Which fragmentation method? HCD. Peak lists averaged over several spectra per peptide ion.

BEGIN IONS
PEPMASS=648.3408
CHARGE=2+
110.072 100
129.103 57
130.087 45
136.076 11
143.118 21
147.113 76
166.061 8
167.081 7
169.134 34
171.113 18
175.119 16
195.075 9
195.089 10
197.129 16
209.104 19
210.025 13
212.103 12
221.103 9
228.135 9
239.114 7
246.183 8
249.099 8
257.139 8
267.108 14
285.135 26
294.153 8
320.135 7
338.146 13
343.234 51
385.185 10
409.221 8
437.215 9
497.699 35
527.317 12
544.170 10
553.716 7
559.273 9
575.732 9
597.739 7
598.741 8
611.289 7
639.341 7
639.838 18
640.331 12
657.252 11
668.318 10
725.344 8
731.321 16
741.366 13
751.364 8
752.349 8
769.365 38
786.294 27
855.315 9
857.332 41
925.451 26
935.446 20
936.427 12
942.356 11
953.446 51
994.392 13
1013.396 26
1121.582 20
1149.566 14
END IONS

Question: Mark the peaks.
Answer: y1 +K 147.113, y2 +V 246.183, y3 +P 343.234, y5 +PS 527.317, b4 611.289, b5 +G 668.318, b6 +T 769.365, b6++ 385.185, b8 +PS 953.446, b10 +PV 1149.566, y1-H2O 129.103, y1-NH3 130.087, b6-H2O 751.364, b8-H2O 935.446, b8-NH3 936.427, a6 741.366, a8 925.451, a10 1121.582, precursor-H2O++ 639.341, immonium Y 136.076

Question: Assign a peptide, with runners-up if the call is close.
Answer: RYYQGTPSPVK (very strong)

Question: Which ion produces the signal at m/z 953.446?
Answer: Peak m/z 953.446 -> b8: the first 8 residues (RYYQGTPS), charge 1+.

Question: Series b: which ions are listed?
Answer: b4, b5, b6, b8 and b10.

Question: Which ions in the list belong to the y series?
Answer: y1, y2, y3 and y5.

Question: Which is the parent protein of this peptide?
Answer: Isocitrate dehydrogenase [NADP] (icd, P08200), residues 132 to 142.